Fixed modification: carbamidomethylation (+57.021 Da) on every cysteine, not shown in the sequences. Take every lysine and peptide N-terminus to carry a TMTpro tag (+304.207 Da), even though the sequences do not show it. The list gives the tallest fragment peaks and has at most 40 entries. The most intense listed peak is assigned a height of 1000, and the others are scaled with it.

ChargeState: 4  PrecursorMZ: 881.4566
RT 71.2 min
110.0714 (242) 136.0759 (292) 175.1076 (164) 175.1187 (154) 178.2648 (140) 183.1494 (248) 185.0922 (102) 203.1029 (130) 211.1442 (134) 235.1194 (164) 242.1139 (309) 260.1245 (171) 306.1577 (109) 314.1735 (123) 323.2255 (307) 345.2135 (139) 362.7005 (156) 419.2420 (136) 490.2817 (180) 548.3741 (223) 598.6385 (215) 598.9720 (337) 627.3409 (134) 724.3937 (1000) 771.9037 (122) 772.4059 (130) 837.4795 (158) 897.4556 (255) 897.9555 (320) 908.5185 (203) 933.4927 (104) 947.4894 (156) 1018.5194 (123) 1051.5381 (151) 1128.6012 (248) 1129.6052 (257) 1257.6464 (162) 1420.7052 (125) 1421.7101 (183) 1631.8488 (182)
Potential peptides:
* TTGIVLDSGDGVTHNVPIYEGYALPHAIMR and a sodium ion in place of a proton (+21.982 Da), position not fixed by the fragments	40%
Measured neutral mass: 3521.797 Da
What each peak is:
m/z 175.1187: y(1)
m/z 306.1577: y(2)
m/z 419.2420: y(3)
m/z 490.2817: y(4)
m/z 627.3409: y(5)
m/z 314.1735: y(5) 2+
m/z 724.3937: y(6)
m/z 362.7005: y(6) 2+
m/z 837.4795: y(7)
m/z 908.5185: y(8)
m/z 1128.6012: y(10)
m/z 1257.6464: y(11)
m/z 1420.7052: y(12)
m/z 897.4556: b(15) 2+
m/z 183.1494: int(PI-CO)
m/z 211.1442: int(PI)
m/z 235.1194: int(PH)
m/z 110.0714: imm(H)
m/z 136.0759: imm(Y)
m/z 897.9555: b(15) 2+ 13C
m/z 1129.6052: y(10) 13C
m/z 1421.7101: y(12) 13C

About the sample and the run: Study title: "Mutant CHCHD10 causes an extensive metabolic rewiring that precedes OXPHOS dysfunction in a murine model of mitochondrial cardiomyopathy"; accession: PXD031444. In terms of species, the sample is from Mus musculus. Proteolysis: trypsin. Instrument = Orbitrap Fusion Lumos; fragmentation = HCD.